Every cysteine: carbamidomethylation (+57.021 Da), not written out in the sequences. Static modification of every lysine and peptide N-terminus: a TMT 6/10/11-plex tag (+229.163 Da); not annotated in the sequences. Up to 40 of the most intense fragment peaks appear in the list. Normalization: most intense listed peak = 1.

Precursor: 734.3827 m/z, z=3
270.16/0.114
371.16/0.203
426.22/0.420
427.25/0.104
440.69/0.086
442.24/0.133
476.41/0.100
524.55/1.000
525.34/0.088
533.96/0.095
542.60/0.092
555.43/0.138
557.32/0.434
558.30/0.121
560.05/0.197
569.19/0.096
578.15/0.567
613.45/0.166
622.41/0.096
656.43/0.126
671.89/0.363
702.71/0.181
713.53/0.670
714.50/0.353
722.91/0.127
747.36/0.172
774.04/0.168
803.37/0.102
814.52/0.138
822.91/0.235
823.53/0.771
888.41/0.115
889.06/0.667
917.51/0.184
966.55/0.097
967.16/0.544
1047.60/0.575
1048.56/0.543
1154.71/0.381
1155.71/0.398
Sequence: VIISAPSADAPM[+15.9949]FVMGVNH
Certainty: confident
Next best: none
Elemental formula: C95[13C]4H158N23[15N]O28S2
Monoisotopic mass: 2200.1223 Da
Matched intensity: 54%
Cleavages seen: 10 of 18
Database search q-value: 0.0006
Neutral mass: 2200.126 Da
Residues whose order the peaks leave open: V1-I2, S4-A5, P6-D9, P11-M12, G16-V17, N18-H19
Explained peaks: y2 = 270.16; y4 = 426.22; y4 isotope = 427.25; b2 = 442.24; y9^2 = 524.55; b9^2 = 542.60; b3 = 555.43; y5 = 557.32; y5 isotope = 558.30; y10^2 = 560.05; b10^2 = 578.15; y6 = 656.43; b5 = 713.53; b5 isotope = 714.50; y7 = 803.37; b14^2 = 822.91; b15^2 = 888.41; b17^2 = 966.55; y9 = 1047.60; b10 = 1154.71

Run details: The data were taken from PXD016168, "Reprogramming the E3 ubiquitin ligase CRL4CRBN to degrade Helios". The analysed material came from Homo sapiens. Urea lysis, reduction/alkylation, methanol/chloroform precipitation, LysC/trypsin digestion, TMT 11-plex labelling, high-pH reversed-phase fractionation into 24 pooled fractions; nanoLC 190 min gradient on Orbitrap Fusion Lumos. Conditions of this sample: run type: fraction series; strain: Jurkat; material: cells; health: T-cell acute lymphoblastic leukemia cell line; time: 4 hours; tmt channels: vehicle (DMSO) x3, ALV1 1 µM, ALV2 1 µM; fraction: 8. Proteins were digested with trypsin. Tandem mass spectra were obtained on Orbitrap Fusion Lumos by means of CID fragmentation. The fragment scans are low resolution (about ±0.5 m/z).